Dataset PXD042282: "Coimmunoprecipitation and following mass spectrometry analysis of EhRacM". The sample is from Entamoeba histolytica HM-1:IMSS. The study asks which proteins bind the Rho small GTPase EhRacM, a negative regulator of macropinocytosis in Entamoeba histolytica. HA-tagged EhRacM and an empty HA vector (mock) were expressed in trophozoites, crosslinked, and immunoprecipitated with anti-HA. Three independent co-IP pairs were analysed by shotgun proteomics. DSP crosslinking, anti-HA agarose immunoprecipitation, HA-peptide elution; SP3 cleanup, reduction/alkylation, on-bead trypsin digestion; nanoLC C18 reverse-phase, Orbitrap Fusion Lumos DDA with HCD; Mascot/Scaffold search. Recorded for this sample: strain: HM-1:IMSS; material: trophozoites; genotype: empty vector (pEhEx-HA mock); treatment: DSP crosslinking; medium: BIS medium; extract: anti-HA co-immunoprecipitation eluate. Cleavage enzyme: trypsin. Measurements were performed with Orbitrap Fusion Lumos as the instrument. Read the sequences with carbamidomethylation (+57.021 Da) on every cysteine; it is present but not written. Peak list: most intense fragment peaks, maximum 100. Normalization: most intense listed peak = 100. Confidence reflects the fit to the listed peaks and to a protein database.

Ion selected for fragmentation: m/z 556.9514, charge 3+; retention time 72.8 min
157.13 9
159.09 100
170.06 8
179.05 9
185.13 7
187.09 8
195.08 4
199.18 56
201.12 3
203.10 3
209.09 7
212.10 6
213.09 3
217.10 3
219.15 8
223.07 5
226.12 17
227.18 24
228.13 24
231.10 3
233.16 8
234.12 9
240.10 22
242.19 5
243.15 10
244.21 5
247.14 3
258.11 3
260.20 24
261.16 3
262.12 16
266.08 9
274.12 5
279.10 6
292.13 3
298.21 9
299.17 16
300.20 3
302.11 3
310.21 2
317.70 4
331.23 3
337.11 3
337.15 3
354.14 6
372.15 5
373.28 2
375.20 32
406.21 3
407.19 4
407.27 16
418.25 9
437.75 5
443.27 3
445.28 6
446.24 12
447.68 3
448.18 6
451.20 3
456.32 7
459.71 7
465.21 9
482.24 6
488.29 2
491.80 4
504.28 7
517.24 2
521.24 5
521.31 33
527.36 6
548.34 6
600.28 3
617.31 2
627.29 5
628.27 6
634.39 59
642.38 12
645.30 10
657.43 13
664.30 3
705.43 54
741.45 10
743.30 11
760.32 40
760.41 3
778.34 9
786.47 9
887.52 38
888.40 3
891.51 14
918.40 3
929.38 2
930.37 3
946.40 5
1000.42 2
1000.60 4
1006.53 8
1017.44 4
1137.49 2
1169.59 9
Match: EQNKYDWALNFIK 99%
Modifications: none; Elemental formula: C78H113N19O22; Monoisotopic mass: 1667.8308 Da; Mass error: +1.0 ppm; Matched intensity: 59%; Backbone bonds with an ion: 10 of 12; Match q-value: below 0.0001; Protein: Adenylyl cyclase-associated protein (EHI_136150, C4M295); Species: Entamoeba histolytica; Observed mass: 1667.832 Da
Identified fragments:
ion	m/z
imm(W)	159.09
y5	634.39
y6	705.43
b6-H2O	760.32
y4	521.31
int. LNF	375.20
int. LN	228.13
y2	260.20
b2-H2O	240.10
y3	407.27
int. ALN	299.17
int. NF	262.12
y7	891.51
int. ALNF	446.24
int. NK	243.15
b5-H2O	645.30
int. NF-CO	234.12
b6	778.34
y9	1169.59
int. AL-CO	157.13
y8	1006.53
int. AL	185.13
y4-NH3	504.28
b3-H2O	354.14
b4-H2O	482.24
int. YD	279.10
y7-NH3(2+)	437.75
b7-H2O	946.40
int. NKYD	521.24
y2-H2O	242.19
int. DW-CO	274.12
b3	372.15
b8-H2O	1017.44
int. KYD	407.19
y5(2+)	317.70
int. NKY	406.21
int. DW	302.11
y4(2+)	261.16
b2	258.11
Likely also present: LLTEVLNAIK, 2+, precursor 557.35. Ions: b2 227.18, y3 331.23, y4 445.28, y6 657.43, y8 887.52, y9 1000.60